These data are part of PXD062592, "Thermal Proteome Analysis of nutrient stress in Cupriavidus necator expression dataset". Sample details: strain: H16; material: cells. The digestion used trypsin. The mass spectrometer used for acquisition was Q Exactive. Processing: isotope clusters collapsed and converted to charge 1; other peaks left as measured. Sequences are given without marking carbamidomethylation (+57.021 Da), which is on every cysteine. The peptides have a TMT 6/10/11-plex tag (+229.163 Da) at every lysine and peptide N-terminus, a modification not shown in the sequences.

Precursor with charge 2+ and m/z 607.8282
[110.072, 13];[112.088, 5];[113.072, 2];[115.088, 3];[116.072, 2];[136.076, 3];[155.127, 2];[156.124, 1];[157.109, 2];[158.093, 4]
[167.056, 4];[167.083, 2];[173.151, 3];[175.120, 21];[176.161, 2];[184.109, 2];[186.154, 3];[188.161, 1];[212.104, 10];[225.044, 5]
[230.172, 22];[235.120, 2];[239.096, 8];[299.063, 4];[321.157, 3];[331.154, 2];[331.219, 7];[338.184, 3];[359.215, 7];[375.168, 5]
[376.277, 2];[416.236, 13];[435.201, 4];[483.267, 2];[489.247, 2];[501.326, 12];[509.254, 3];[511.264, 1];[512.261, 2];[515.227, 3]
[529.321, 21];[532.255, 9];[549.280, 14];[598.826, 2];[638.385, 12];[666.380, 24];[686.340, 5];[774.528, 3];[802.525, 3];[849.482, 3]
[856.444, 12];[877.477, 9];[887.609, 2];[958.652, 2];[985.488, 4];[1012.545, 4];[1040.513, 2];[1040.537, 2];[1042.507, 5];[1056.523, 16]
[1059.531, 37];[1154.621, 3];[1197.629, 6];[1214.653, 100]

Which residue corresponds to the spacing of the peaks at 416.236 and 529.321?
Peak-to-peak difference 113.085; matches leucine or isoleucine (L/I), residue mass 113.084.

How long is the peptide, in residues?
Residues: 8.

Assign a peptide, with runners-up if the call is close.
* EGIHPNYR, confident

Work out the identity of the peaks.
precursor+ = 1214.653 | b4+ = 666.380 | whole tag = 230.172 | b3+ = 529.321 | y1+ = 175.120 | y4+ = 549.280 | immonium H = 110.072 | b2+ = 416.236 | y7+ = 856.444 | a3+ = 501.326 | a4+ = 638.385 | b6+ = 877.477 | y4-NH3+ = 532.255 | a1+ = 331.219 | b1+ = 359.215 | y5+ = 686.340 | internal PNY = 375.168 | immonium R-NH3 = 112.088 | y1-NH3+ = 158.093 | a7+ = 1012.545 | y3-NH3+ = 435.201 | y2-NH3+ = 321.157 | y2+ = 338.184 | a6+ = 849.482 | immonium Y = 136.076 | b7-NH3++ = 512.261 | precursor-H2O++ = 598.826 | y1-H2O+ = 157.109 | b7+ = 1040.537

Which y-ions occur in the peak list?
y1, y2, y4, y5 and y7.

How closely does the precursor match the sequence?
The mass error is +1.0 ppm, as the calculated m/z is 607.8276.

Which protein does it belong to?
Large ribosomal subunit protein bL31B (rpmE2, Q0K929), residues 3 to 10.